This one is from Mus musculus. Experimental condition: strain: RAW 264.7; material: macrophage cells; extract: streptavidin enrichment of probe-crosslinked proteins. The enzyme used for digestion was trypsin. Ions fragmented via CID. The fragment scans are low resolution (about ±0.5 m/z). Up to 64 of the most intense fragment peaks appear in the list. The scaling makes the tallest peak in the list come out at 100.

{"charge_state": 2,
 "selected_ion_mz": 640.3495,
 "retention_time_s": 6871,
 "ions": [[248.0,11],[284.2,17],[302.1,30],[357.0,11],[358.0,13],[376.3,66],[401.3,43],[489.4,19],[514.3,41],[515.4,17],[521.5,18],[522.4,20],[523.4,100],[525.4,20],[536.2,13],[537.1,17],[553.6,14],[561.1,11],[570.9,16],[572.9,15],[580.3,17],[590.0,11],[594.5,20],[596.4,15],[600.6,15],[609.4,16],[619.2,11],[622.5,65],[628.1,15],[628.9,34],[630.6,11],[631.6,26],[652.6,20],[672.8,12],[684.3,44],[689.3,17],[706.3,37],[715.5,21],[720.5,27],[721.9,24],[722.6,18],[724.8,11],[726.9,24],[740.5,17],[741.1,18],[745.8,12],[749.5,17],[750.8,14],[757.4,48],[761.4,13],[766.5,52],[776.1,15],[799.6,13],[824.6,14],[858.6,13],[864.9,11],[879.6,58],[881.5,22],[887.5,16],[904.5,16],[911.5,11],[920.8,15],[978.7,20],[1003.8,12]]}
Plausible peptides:
- DWVLNEFK[+229.1629] (99%)
Modified residues: a TMT 6/10/11-plex tag on K8 | Precursor error: +2.6 ppm | Matched intensity: 42% | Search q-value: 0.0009 | Stretches of unproven order: D1-W2
Assigned peaks:
- b2-H2O, 284.2
- b2, 302.1
- y1, 376.3
- b3, 401.3
- b4, 514.3
- b4 isotope, 515.4
- y2, 523.4
- precursor-H2O++, 631.6
- y3, 652.6
- b6-NH3, 740.5
- y4-NH3, 749.5
- b6, 757.4
- y4, 766.5
- y5, 879.6
- b7-NH3, 887.5
- b7, 904.5
- y6, 978.7